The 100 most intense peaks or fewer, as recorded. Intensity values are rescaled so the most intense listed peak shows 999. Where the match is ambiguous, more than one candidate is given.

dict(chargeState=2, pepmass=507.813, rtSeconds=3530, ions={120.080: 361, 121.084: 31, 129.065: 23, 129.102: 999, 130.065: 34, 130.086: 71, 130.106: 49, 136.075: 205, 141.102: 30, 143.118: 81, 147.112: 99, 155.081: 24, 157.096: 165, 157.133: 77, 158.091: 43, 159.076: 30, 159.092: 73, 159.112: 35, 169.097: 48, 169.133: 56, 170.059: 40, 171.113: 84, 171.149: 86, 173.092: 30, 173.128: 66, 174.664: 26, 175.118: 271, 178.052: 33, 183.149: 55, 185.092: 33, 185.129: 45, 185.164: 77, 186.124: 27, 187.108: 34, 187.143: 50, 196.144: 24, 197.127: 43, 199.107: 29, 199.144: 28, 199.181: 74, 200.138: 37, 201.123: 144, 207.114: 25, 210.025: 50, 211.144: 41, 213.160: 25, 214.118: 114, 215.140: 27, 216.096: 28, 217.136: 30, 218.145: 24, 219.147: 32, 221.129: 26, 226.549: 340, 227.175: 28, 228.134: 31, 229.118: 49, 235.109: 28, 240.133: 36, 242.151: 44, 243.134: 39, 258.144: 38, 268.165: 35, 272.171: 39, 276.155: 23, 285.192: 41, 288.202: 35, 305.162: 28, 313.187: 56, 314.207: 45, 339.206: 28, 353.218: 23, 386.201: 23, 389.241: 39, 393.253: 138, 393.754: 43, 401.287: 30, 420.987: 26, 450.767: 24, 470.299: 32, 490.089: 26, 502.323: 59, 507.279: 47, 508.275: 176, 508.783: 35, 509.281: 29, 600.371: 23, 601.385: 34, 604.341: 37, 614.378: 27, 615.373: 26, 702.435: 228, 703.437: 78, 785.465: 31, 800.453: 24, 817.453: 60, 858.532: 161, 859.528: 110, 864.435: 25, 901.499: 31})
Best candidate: GVGVTVLLEK - 99%
Chemical formula: C46H83N11O14; Intensity explained: 36%; Neutral mass: 1013.611 Da
Assigned peaks: y1+ at 147.11 | y2+ at 276.16 | y3+ at 389.24 | y4+ at 502.32 | y5+ at 601.39 | y6+ at 702.44 | y8+ at 858.53 | b2+ at 157.10 | b3+ at 214.12 | b4+ at 313.19 | y1-NH3+ at 130.09 | y2-H2O+ at 258.14 | y9-H2O++ at 470.30 | a2+ at 129.10 | a3+ at 186.12 | a4+ at 285.19 | int TVL at 314.21 | a2+ isotope at 130.11 | y6+ isotope at 703.44 | y8+ isotope at 859.53

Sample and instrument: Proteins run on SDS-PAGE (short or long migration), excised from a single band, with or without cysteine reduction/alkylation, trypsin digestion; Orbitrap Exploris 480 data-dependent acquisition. Sample conditions: material: tomb wall material. Peptides were generated by digestion with trypsin. Measurements were performed with Orbitrap Exploris 480 as the instrument.